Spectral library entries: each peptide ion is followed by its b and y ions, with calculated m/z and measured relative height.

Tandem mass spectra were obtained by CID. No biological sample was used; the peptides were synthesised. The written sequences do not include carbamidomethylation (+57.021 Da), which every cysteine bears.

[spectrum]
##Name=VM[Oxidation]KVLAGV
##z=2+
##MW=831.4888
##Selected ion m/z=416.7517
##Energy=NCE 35
175.108   23% = y2
246.145   15% = y3
247.111   23% = b2
329.701   6% = b6^2
358.212   12% = b7^2
359.229   7% = y4
367.217   17% = y7^2
375.206   6% = b3
458.297   9% = y5
474.274   8% = b4
586.392   100% = y6
587.359   55% = b5
658.396   35% = b6
715.417   15% = b7
733.428   39% = y7

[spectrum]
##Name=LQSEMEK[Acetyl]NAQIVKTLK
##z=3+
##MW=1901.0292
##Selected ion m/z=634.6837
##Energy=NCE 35
242.150   8% = b2
329.182   1% = b3
588.408   2% = y5
592.872   2% = y10^2
657.822   3% = b11^2
701.492   1% = y6
722.913   8% = y12^2
787.435   15% = y13^2
821.927   13% = b14^2
830.951   100% = y14^2
878.469   1% = b15^2
894.980   7% = y15^2

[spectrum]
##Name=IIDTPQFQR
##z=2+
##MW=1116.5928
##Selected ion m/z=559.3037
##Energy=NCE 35
175.119   2% = y1
227.175   21% = b2
303.178   3% = y2
338.182   2% = y5^2
342.202   13% = b3
388.706   2% = y6^2
443.250   24% = b4
446.220   3% = y7^2
450.246   5% = y3
502.762   7% = y8^2
540.303   2% = b5
578.305   2% = y4
668.361   3% = b6
675.357   48% = y5
776.405   23% = y6
815.430   2% = b7
891.432   100% = y7
943.488   3% = b8
1004.516   3% = y8

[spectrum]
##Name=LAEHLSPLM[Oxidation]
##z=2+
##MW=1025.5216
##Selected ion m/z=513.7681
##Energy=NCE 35
166.053   26% = y1
185.128   2% = b2
279.137   6% = y2
314.171   1% = b3
374.703   2% = b7^2
376.190   100% = y3
431.245   3% = b8^2
451.230   5% = b4
457.226   1% = y8^2
463.222   20% = y4
564.314   20% = b5
576.306   4% = y5
651.346   99% = b6
713.365   2% = y6
748.399   4% = b7
842.408   5% = y7
861.483   74% = b8
913.445   1% = y8